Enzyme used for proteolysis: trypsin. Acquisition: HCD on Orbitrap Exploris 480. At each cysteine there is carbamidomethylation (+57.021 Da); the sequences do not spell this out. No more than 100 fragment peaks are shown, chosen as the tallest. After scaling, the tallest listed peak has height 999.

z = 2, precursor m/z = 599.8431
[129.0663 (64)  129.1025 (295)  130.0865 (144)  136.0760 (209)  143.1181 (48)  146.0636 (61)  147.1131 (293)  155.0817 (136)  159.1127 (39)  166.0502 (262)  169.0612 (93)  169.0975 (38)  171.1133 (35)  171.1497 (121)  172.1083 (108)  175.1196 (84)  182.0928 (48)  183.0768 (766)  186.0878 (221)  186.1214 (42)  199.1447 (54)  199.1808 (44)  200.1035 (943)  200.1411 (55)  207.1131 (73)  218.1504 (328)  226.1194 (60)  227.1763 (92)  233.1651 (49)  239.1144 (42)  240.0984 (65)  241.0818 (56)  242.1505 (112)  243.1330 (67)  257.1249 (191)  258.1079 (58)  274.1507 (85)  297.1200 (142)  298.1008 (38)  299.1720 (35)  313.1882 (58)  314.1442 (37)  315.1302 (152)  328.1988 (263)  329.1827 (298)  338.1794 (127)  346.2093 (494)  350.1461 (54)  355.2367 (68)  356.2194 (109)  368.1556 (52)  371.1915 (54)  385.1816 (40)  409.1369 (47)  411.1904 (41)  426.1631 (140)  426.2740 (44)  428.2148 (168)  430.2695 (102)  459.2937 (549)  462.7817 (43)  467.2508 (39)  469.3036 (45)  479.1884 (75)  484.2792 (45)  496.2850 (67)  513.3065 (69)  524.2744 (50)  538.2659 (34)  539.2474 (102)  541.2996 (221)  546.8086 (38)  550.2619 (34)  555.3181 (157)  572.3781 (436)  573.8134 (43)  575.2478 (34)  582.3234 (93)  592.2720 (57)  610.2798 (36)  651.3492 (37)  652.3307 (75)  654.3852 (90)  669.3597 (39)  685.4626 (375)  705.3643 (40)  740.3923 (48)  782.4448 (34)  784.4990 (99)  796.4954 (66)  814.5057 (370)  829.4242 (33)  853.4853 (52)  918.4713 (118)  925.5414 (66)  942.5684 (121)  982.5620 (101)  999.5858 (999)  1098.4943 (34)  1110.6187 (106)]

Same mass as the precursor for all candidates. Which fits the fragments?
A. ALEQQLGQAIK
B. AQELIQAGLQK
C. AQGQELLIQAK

C = AQGQELLIQAK. How many b and y ions does each candidate match? 3 for A, 4 for B and 14 for C.

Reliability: 0.99
Assignments:
y1-H2O 129.1025
y1-NH3 130.0865
y1 147.1131
a2 172.1083
b2-H2O 182.0928
b2-NH3 183.0768
internal-QG 186.0878
internal-LL-CO 199.1808
b2 200.1035
y2-H2O 200.1411
y2 218.1504
internal-LL 227.1763
b3-H2O 239.1144
b3-NH3 240.0984
internal-IQ 242.1505
internal-EL 243.1330
b3 257.1249
internal-QE 258.1079
internal-GQE-H2O 297.1200
internal-IQA 313.1882
internal-QGQ 314.1442
internal-GQE 315.1302
y3-H2O 328.1988
y3-NH3 329.1827
y3 346.2093
internal-LIQ 355.2367
internal-ELL 356.2194
b4-NH3 368.1556
internal-QEL 371.1915
b4 385.1816
internal-LIQA 426.2740
internal-GQEL 428.2148
y4 459.2937
y8-H2O 2+ 462.7817
internal-ELLI 469.3036
internal-QELL 484.2792
y10-H2O 2+ 555.3181
y5 572.3781
b6-NH3 610.2798
y6 685.4626
b7 740.3923
y7-H2O 796.4954
y7 814.5057
b8 853.4853
y8-NH3 925.5414
y8 942.5684
y9-NH3 982.5620
y9 999.5858
y10-NH3 1110.6187